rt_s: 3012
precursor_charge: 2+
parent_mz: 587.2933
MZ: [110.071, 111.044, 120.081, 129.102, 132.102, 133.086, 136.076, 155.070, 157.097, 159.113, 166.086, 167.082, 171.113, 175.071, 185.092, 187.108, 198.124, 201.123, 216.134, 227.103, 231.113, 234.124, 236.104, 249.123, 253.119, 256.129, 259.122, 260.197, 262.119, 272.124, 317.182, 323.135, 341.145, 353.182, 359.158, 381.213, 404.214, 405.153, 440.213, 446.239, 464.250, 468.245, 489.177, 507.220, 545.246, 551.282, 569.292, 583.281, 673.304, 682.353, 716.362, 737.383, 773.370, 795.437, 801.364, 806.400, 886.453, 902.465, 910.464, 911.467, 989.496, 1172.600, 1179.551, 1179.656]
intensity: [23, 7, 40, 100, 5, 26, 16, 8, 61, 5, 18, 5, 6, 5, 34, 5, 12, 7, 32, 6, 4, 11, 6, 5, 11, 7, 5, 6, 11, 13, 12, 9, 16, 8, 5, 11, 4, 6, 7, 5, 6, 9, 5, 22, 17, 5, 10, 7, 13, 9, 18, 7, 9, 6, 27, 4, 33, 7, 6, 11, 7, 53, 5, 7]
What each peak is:
166.086 → y1 +F
253.119 → y2 +S
381.213 → y3 +K
468.245 → y4 +S
569.292 → y5 +T
716.362 → y6 +F
902.465 → y8 +SV
989.496 → y9 +S
185.092 → b2 +SP
272.124 → b3 +S
359.158 → b4 +S
551.282 → y5-18
167.082 → b2-18
341.145 → b4-18
440.213 → b5-18
157.097 → a2
317.182 → int TSK
404.214 → int TSKS
464.250 → int FTSK
120.081 → immonium F
Candidate peptides:
1. SPSSVFTSKSF (prob. 99%)
Modified residues: none
Formula: C53H80N12O18
Theoretical neutral mass: 1172.5714 Da
Precursor error: +0.6 ppm
Share of listed intensity explained: 33%
Backbone bonds with an ion: 9 of 10
Protein's organism: Homo sapiens
Neutral mass: 1172.572 Da

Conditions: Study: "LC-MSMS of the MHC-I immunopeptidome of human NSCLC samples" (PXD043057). Species sampled: Homo sapiens. The sample: material: lung tumor tissue; clinical group: non-small cell lung carcinoma; extract: MHC class I immunoprecipitation (W6/32), eluted peptides. Protease treatment was omitted before the peptides were measured. For these measurements the instrument was orbitrap.